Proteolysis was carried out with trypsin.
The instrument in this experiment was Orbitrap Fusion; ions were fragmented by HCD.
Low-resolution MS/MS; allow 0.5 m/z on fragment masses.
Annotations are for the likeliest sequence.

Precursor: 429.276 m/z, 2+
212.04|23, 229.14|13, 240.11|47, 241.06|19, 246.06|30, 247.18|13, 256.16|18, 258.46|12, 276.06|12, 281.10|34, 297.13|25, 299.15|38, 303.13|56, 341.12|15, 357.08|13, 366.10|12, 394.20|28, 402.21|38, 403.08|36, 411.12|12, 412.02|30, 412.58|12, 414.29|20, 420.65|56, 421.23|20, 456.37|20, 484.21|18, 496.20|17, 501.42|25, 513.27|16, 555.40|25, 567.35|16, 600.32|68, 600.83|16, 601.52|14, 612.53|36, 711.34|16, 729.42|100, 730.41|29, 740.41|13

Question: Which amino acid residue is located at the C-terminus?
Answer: Lysine [K].

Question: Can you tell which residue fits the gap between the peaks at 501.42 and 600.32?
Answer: The gap comes to 98.90. The residue that fits is valine (V), residue mass 99.07.

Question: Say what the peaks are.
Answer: 246.06 -> y2, 303.13 -> y3, 402.21 -> y4, 501.42 -> y5, 600.32 -> y6, 729.42 -> y7, 357.08 -> b3, 456.37 -> b4, 555.40 -> b5, 612.53 -> b6, 711.34 -> b7, 240.11 -> b2-H2O, 420.65 -> precursor-H2O²⁺, 730.41 -> y7 13C

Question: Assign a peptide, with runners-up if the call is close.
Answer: KEVVVGVK, probability 0.99

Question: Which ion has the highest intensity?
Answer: The ion observed at m/z 729.42 is y7. It represents the last 7 residues (EVVVGVK), charge 1+.